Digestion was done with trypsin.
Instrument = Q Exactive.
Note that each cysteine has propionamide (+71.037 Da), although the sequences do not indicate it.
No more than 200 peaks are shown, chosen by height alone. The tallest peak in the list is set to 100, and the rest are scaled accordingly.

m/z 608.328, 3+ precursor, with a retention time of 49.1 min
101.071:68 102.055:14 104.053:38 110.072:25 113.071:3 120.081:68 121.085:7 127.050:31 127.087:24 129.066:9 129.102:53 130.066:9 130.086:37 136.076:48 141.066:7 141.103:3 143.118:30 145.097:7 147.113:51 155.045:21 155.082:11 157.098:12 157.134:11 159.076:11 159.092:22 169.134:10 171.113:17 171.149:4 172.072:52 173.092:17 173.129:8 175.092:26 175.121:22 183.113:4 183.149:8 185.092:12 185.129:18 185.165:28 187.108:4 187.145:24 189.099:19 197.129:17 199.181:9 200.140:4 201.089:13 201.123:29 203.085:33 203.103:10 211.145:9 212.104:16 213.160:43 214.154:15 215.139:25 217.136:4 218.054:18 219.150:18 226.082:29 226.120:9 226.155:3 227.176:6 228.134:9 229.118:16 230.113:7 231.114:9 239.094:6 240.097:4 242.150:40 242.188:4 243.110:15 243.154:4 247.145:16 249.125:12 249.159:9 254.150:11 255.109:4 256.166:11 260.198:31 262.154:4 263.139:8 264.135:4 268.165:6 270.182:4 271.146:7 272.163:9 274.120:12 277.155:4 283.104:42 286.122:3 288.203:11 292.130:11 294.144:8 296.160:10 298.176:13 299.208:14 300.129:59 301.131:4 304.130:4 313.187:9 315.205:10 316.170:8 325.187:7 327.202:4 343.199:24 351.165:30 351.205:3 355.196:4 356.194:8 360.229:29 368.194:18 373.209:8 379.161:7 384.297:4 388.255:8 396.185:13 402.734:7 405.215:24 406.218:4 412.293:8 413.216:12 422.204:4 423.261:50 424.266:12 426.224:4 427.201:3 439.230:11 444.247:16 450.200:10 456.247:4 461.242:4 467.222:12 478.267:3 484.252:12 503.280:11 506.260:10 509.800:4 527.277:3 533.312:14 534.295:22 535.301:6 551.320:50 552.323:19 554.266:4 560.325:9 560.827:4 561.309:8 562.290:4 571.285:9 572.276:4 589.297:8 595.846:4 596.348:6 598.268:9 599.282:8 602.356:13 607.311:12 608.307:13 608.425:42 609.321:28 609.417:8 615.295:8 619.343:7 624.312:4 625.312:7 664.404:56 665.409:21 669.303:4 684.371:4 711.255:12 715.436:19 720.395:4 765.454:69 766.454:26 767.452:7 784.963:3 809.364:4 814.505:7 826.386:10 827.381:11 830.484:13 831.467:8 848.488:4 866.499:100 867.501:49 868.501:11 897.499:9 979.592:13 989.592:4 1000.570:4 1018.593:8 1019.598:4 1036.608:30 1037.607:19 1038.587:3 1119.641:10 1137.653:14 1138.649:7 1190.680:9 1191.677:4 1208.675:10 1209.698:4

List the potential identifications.
GNQLAMATGLTTLQYLK
ID confidence: 99%

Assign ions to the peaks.
101.07: imm. Q; 104.05: imm. M; 129.10: y1-H2O; 130.09: y1-NH3; 136.08: imm. Y; 147.11: y1; 155.05: b2-NH3; 172.07: b2; 212.10: internal-ATG-H2O; 230.11: internal-ATG; 242.19: y2-H2O; 254.15: internal-TGL-H2O; 260.20: y2; 272.16: internal-TGL; 274.12: internal-AMA; 283.10: b3-NH3; 286.12: internal-MAT-H2O; 300.13: b3; 301.13: b3 isotope; 304.13: internal-MAT; 313.19: internal-QLA; 316.17: internal-LAM; 325.19: internal-TLQ-H2O; 343.20: internal-TLQ; 356.19: internal-NQL; 373.21: internal-TGLT; 396.19: b4-NH3; 405.22: internal-LQY; 406.22: internal-LQY isotope; 413.22: b4; 423.26: y3; 424.27: y3 isotope; 444.25: internal-TTLQ; 467.22: b5-NH3; 484.25: b5; 506.26: internal-TLQY; 509.80: y9-H2O 2+; 533.31: y4-H2O; 534.30: y4-NH3; 535.30: y4-NH3 isotope; 551.32: y4; 552.32: y4 isotope; 560.33: y10-H2O 2+; 560.83: y10-H2O 2+ isotope; 595.85: y11-H2O 2+; 596.35: y11-H2O 2+ isotope; 598.27: b6-NH3; 615.30: b6; 664.40: y5; 665.41: y5 isotope; 669.30: b7-NH3; 765.45: y6; 766.45: y6 isotope; 767.45: y6 2nd isotope; 826.39: b9-H2O; 848.49: y7-H2O; 866.50: y7; 867.50: y7 isotope; 868.50: y7 2nd isotope; 979.59: y8; 1018.59: y9-H2O; 1019.60: y9-H2O isotope; 1036.61: y9; 1037.61: y9 isotope; 1119.64: y10-H2O; 1137.65: y10; 1138.65: y10 isotope; 1190.68: y11-H2O; 1191.68: y11-H2O isotope

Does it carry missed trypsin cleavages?
None.